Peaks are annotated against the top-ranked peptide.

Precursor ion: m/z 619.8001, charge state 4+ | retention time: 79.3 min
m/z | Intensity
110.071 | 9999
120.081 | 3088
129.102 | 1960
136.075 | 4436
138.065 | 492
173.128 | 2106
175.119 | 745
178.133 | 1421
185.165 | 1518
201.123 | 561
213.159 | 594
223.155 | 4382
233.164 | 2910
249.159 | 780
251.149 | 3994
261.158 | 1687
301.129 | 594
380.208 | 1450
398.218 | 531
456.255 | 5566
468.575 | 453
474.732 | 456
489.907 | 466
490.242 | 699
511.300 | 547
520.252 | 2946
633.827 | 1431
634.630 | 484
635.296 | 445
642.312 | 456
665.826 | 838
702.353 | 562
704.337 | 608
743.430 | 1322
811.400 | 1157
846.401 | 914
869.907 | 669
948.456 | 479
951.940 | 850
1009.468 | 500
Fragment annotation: no ion series assigned
Peptide candidates: no confident match
Precursor neutral mass: 2475.171 Da

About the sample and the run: Species sampled: Saccharomycopsis capsularis. Digestion of the proteins employed trypsin. Fragmentation: HCD; instrument: Q Exactive.